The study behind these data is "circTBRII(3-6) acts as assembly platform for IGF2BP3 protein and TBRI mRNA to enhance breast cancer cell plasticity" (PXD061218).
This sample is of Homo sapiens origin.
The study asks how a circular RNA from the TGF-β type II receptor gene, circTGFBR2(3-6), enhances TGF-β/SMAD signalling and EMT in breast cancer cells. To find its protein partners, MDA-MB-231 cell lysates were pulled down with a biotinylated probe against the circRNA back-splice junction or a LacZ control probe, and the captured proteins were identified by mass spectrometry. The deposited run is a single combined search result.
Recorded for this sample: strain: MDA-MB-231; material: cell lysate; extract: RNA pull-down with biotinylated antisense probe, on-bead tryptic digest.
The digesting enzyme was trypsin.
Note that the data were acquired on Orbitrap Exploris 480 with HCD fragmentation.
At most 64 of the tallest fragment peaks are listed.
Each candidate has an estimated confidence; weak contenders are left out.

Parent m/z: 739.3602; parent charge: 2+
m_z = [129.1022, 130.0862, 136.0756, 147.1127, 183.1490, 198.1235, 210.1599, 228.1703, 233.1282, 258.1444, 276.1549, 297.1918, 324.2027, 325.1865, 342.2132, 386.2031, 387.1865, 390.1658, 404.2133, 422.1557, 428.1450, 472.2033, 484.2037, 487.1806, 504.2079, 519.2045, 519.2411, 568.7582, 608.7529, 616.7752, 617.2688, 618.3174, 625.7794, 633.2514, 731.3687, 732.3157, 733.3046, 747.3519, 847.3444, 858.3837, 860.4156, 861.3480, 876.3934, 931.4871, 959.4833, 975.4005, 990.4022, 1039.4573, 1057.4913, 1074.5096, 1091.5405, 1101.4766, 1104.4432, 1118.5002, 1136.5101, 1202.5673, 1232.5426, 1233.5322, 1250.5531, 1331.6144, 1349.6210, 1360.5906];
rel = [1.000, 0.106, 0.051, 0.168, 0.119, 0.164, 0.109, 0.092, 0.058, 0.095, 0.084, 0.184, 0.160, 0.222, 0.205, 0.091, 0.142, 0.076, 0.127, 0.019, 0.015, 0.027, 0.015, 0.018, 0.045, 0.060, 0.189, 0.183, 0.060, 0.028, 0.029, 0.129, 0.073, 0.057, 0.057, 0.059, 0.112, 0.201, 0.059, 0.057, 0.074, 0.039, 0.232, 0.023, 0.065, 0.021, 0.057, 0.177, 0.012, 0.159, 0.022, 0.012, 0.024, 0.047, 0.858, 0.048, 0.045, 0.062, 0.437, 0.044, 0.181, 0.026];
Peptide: KVNPYEEVDQEK
Reliability: 0.99
PTMs: none | Elemental formula: C64H100N16O24 | Bonds covered: 11 of 11 | Protein match: Mitochondrial genome maintenance exonuclease 1 (MGME1, Q9BQP7) | Order taken from the database: none
Fragment assignments:
- y1, 147.1127
- y2, 276.1549
- y3, 404.2133
- y4, 519.2411
- y6, 747.3519
- y7, 876.3934
- y8, 1039.4573
- y9, 1136.5101
- y9 2+, 568.7582
- y10, 1250.5531
- y10 2+, 625.7794
- y11, 1349.6210
- b2, 228.1703
- b3, 342.2132
- b6, 731.3687
- b7, 860.4156
- b8, 959.4833
- b9, 1074.5096
- b10, 1202.5673
- b11, 1331.6144
- y1-H2O, 129.1022
- y1-NH3, 130.0862
- y2-H2O, 258.1444
- y3-H2O, 386.2031
- y3-NH3, 387.1865
- y7-H2O, 858.3837
- y9-H2O, 1118.5002
- y10-H2O, 1232.5426
- y10-NH3, 1233.5322
- y10-H2O 2+, 616.7752
- y10-NH3 2+, 617.2688
- b2-H2O, 210.1599
- b3-H2O, 324.2027
- b3-NH3, 325.1865
- b9-NH3, 1057.4913
- a8, 931.4871
- internal PYE, 390.1658
- internal YEE, 422.1557
- internal EVDQ, 472.2033
- internal NPYE, 504.2079
- internal PYEE, 519.2045
- internal PYEEVD, 733.3046
- Y immonium, 136.0756